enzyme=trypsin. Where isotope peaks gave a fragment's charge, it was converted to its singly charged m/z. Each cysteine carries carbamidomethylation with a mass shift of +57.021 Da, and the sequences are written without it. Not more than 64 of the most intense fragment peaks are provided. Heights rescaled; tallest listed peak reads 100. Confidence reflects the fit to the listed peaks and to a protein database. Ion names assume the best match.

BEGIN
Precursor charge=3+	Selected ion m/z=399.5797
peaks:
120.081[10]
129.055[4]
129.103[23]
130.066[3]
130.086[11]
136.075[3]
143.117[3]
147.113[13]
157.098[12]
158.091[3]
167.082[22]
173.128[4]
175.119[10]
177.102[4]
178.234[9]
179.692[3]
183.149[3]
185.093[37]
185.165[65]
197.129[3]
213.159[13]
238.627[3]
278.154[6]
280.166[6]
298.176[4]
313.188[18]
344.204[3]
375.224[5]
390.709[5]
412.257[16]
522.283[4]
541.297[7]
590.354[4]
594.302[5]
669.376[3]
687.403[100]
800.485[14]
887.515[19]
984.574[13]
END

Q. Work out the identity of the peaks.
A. y1 at 147.113, y3 at 375.224, y5 at 590.354, y6 at 687.403, y6 2+ at 344.204, y7 at 800.485, y8 at 887.515, y9 at 984.574, b2 at 213.159, y1-H2O at 129.103, y1-NH3 at 130.086, y2-NH3 2+ at 130.066, a2 at 185.165, int(PS-CO) at 157.098, int(PS-H2O) at 167.082, int(PS) at 185.093, int(IPS-H2O) at 280.166, int(IPS) at 298.176, int(PSK) at 313.188, int(PSKV) at 412.257, int(PSKVE) at 541.297

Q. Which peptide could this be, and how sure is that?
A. VIPSIPSKVEK
Confidence: 0.99

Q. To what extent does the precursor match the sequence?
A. By calculation the m/z is 399.5798, which means an error of -0.3 ppm.